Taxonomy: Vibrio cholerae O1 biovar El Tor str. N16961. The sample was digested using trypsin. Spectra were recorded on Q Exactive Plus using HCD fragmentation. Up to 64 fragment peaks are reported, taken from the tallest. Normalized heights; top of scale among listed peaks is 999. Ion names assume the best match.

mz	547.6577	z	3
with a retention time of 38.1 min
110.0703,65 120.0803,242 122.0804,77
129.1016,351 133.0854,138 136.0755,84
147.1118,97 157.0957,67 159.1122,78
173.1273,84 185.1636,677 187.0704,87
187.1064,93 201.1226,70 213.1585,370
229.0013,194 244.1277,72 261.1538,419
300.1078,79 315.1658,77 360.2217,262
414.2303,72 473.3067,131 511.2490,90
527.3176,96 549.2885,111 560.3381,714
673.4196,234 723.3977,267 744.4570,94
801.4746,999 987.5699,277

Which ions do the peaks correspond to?
147.1118 is y1, 261.1538 is y2, 360.2217 is y3, 473.3067 is y4, 560.3381 is y5, 673.4196 is y6, 744.4570 is y7, 801.4746 is y8, 987.5699 is y10, 213.1585 is b2, 129.1016 is y1-H2O, 244.1277 is y2-NH3, 723.3977 is b8-H2O, 185.1636 is a2, 157.0957 is int VG, 159.1122 is int VS-CO, 173.1273 is int LS-CO, 187.0704 is int GE, 187.1064 is int VS, 201.1226 is int LS, 315.1658 is int SVGA, 414.2303 is int SLVN

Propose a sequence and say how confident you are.
VIVGEGVSVGALSLVNK, probability 99%

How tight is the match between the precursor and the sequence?
+0.2 ppm, based on a calculated m/z of 547.6576.

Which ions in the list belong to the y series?
y1, y2, y3, y4, y5, y6, y7, y8 and y10.

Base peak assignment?
The annotation at m/z 801.4746 is y8, which stands for the last 8 residues (GALSLVNK), charge 1+.

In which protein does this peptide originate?
Acetyltransferase RfbO, CysE/LacA/LpxA/NodL family (VC_0252, H9L4Q4), residues 140 to 156.